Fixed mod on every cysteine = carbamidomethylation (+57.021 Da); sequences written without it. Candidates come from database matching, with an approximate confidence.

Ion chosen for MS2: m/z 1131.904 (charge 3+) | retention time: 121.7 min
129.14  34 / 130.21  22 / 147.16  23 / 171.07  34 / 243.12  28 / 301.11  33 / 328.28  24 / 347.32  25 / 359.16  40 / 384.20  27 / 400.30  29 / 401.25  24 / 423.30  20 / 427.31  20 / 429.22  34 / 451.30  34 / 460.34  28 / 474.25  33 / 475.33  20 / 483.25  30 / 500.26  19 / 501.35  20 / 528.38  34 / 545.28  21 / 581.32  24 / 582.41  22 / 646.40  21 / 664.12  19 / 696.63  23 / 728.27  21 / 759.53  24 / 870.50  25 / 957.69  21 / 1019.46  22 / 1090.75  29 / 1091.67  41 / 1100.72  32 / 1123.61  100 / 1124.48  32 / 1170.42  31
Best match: VANDQSIDLVVDANTVAYN[Deamidated]SSDVKDITADVLK
Confidence: about even
Lower-ranked matches: VANDQSIDLVVDAN[Deamidated]TVAYNSSDVKDITADVLK, less likely; VANDQSIDLVVDANTVAYNSSDVKDITADVLK via the M+1 peak, less likely; VAN[Deamidated]DQSIDLVVDANTVAYNSSDVKDITADVLK, less likely
Peak assignments for the first candidate: y1-H2O+ 129.14, y1+ 147.16, b2+ 171.07, y2-NH3+ 243.12, y3+ 359.16, b4+ 400.30, y4+ 474.25, a5+ 500.26, b5+ 528.38, y5+ 545.28, y6+ 646.40, b7+ 728.27, y7+ 759.53, y16++ 870.50, y22++ 1170.42

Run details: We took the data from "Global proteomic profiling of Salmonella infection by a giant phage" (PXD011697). This one is from Salmonella phage SPN3US. Cleavage enzyme: trypsin. The measurements were made on Orbitrap Fusion Lumos. Fragment tolerance: 0.5 m/z.